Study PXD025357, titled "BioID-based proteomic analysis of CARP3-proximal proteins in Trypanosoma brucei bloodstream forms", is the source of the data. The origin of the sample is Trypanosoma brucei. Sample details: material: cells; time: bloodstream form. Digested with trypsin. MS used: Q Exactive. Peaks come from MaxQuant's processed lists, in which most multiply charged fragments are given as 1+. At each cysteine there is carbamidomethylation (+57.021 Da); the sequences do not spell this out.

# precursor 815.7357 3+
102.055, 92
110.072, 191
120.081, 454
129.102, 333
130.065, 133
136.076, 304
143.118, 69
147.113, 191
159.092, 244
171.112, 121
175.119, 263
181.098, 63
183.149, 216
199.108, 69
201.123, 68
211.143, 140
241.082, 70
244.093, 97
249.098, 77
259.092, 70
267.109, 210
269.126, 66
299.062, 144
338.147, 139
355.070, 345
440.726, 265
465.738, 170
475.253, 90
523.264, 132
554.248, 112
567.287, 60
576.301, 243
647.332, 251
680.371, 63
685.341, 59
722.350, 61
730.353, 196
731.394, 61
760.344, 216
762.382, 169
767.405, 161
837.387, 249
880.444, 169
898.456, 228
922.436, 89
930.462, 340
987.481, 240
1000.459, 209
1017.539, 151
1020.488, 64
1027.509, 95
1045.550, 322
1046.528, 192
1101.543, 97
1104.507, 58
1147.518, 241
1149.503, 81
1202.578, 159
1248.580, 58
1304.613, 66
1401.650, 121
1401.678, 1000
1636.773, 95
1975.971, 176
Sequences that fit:
#1 EHAPHLVNFPTTNGPWATGDGVK	99%
Mods: none | Calculated mass: 2444.1873 Da | Bonds covered: 13 of 22 | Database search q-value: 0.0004 | Stretches of unproven order: E1-H2, P4-L6, V7-N8, P10-T11, P15-W16, G19-V22
Explained peaks:
a1: 102.055
imm(H): 110.072
imm(F): 120.081
y1-H2O: 129.102
y1: 147.113
imm(W): 159.092
b2-H2O: 249.098
b2: 267.109
int NGP: 269.126
b3: 338.147
b8-H2O++: 440.726
y9++: 465.738
y5: 475.253
b9++: 523.264
b5-H2O: 554.248
y6: 576.301
y7: 647.332
b6: 685.341
b8-H2O: 880.444
b8: 898.456
y9: 930.462
y10: 987.481
b9-H2O: 1027.509
y11: 1101.543
y12: 1202.578